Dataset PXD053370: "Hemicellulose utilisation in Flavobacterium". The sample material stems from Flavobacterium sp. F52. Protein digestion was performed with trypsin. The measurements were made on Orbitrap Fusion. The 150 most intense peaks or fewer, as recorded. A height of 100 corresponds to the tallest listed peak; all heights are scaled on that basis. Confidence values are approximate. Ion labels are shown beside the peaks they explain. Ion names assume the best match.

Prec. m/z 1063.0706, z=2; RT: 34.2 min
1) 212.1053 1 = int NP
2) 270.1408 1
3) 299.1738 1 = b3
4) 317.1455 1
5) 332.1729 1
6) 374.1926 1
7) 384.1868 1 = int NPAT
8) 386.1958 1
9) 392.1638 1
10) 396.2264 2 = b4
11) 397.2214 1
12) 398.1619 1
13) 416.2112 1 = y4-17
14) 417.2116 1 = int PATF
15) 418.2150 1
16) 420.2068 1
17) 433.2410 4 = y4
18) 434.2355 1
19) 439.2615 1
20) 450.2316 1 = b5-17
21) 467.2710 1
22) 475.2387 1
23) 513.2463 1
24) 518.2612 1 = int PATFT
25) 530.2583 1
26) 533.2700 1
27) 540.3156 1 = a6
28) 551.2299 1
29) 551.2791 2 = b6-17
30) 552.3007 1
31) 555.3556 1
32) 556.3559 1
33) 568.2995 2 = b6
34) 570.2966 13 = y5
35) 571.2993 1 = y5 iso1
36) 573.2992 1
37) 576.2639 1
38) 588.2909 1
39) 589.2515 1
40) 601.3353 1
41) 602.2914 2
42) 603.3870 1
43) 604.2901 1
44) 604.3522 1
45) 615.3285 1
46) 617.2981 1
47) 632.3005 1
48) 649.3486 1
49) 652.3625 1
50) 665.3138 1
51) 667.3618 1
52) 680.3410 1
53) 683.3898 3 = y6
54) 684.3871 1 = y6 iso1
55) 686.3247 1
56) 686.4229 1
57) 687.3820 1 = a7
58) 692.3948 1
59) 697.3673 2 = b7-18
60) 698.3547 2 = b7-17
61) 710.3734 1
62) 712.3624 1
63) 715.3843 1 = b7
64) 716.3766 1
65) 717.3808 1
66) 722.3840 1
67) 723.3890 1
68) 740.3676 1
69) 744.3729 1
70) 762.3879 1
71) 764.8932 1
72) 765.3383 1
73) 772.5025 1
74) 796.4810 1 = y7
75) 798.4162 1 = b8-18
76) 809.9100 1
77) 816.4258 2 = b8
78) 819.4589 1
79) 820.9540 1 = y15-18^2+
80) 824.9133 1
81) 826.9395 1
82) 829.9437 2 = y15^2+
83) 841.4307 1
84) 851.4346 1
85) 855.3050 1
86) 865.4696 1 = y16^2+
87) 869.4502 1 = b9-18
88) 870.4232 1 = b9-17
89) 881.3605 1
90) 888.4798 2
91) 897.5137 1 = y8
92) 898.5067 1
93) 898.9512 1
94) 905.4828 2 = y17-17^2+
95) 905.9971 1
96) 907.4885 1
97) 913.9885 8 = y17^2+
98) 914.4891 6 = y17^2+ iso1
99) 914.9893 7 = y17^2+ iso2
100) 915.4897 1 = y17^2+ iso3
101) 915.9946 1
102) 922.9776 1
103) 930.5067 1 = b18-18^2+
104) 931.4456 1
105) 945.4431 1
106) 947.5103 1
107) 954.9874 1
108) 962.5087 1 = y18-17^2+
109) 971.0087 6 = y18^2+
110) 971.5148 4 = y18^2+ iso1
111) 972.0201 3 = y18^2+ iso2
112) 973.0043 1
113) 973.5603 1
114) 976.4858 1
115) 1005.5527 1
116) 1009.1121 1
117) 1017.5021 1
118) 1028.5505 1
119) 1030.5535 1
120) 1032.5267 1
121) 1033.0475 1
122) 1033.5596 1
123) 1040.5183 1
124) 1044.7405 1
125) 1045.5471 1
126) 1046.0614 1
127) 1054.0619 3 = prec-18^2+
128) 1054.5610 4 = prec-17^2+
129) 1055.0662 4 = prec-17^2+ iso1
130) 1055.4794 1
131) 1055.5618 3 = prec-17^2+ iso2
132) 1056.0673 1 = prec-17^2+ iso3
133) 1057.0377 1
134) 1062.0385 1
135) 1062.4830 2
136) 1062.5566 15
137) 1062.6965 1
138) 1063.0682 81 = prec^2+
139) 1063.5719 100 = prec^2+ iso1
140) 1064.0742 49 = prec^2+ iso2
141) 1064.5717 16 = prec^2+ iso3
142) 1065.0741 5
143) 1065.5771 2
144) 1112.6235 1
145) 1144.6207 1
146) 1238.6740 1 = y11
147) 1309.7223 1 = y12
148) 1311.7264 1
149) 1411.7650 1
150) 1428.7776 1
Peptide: AINPATFTAQNVTLIHQGTK, 0.99
Modified residues: none
Monoisotopic mass: 2124.1328 Da
Precursor error: -2.9 ppm
Backbone bonds with an ion: 13 of 19
Neutral mass: 2124.127 Da
Residues the ladder does not order: A1-I2, Q10-V12, Q17-K20